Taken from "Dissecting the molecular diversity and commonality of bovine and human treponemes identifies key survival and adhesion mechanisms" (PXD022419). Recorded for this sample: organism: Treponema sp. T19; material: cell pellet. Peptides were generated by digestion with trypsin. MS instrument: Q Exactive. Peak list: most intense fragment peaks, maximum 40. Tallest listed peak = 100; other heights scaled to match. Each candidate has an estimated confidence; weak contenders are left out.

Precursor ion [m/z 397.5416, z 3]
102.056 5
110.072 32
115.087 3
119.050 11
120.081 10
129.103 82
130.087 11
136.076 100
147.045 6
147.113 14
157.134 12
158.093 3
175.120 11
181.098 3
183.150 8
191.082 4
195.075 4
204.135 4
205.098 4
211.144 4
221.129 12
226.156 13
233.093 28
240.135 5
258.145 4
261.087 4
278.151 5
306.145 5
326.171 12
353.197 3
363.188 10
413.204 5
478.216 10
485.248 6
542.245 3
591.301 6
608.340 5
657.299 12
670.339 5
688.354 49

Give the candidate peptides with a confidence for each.
YNPKPLDSEK [almost certain, 99%]

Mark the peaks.
147.113 (y1), 363.188 (y3), 478.216 (y4), 591.301 (y5), 688.354 (y6), 129.103 (y1-H2O), 130.087 (y1-NH3), 258.145 (y2-H2O), 670.339 (y6-H2O), 261.087 (b2-NH3), 485.248 (b4-H2O), 183.150 (PL-CO internal), 211.144 (PL internal), 226.156 (PK internal), 326.171 (PLD internal), 413.204 (PLDS internal), 542.245 (PLDSE internal), 102.056 (imm(E)), 136.076 (imm(Y))